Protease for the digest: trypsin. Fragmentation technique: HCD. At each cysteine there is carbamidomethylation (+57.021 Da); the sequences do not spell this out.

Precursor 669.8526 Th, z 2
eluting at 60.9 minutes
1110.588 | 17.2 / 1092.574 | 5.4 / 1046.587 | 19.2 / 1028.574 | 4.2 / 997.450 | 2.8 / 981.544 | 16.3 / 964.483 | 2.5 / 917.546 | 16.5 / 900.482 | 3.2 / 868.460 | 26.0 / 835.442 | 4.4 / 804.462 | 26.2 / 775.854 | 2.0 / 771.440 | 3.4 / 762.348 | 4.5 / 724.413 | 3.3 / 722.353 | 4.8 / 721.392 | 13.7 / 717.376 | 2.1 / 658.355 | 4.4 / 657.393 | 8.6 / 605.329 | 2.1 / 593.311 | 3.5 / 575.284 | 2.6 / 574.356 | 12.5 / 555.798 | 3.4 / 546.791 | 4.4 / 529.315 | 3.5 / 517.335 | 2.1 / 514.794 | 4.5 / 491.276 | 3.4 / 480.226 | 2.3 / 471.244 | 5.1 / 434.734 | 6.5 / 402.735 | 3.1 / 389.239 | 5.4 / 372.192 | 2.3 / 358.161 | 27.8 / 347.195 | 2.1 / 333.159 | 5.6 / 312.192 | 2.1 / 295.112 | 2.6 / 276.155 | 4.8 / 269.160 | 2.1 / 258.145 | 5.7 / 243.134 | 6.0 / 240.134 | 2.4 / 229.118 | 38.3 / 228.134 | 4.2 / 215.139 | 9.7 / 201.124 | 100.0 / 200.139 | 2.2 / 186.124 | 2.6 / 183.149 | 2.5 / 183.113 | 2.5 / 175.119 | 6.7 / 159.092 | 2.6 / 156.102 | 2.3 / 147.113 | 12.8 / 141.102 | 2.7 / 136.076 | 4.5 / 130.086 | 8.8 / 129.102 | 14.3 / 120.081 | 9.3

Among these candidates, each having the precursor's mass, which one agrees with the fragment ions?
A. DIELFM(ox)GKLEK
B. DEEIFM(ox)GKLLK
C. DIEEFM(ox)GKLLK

Answer: A

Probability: 99%
Annotation:
imm(F): 120.08
y1-18: 129.10
y1-17: 130.09
y1: 147.11
GK internal: 186.12
a2: 201.12
IE-28 internal: 215.14
b2: 229.12
IE internal: 243.13
y2-18: 258.15
y2: 276.16
FM(ox) internal: 295.11
M(ox)GK internal: 333.16
b3: 358.16
y3: 389.24
y7-64^2: 402.74
y7^2: 434.73
b4: 471.24
FM(ox)GK internal: 480.23
y8^2: 491.28
y4: 517.34
y9-18^2: 546.79
y9^2: 555.80
y5: 574.36
y6-64: 657.39
y6: 721.39
y7-64: 804.46
y7: 868.46
y8-64: 917.55
y8: 981.54
y9-64: 1046.59
y9-18: 1092.57
y9: 1110.59